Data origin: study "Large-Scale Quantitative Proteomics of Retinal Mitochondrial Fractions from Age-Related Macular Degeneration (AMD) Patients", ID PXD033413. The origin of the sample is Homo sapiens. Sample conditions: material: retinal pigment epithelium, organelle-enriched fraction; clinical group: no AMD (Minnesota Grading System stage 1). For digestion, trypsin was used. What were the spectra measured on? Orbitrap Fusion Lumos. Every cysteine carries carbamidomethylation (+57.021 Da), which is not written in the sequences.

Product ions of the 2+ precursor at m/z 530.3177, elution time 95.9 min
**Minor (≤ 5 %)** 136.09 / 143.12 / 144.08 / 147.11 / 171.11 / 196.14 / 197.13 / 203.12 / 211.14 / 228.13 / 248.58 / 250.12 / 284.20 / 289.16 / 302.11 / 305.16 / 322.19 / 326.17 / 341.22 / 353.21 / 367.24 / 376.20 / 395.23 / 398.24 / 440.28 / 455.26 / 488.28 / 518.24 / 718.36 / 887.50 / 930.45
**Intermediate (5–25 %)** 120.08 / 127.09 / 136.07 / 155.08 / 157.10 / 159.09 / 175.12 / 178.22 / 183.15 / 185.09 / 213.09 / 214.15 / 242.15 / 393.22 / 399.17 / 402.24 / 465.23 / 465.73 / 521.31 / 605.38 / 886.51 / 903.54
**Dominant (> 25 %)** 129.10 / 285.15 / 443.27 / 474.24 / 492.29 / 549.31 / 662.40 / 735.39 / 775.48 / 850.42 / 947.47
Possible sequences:
#1 GVQLGLVAFR (prob. 0.99)
PTMs: none
Chemical formula: C49H82N14O12
Mass error: -2.7 ppm
Bond coverage: 8 of 9
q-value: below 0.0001
Protein's organism: Homo sapiens
Order taken from the database: G1-V2
Identified fragments:
120.08  imm(F)
129.10  a2
143.12  int(LG-28)
157.10  b2
171.11  int(LG)
175.12  y1
214.15  int(QL-28)
228.13  int(VQ)
242.15  int(QL)
284.20  int(LGL)
285.15  b3
305.16  y2-17
322.19  y2
341.22  int(VQL)
376.20  y3-17
393.22  y3
398.24  b4
455.26  b5
492.29  y4
521.31  precursor-18^2+
605.38  y5
662.40  y6
775.48  y7
886.51  y8-17
903.54  y8
Likely also present: IPDWFLNR (2+), giving b2 211.14, y2 289.16, b3 326.17, y3 402.24, y4 549.31, y5 735.39, y6 850.42, y7 947.47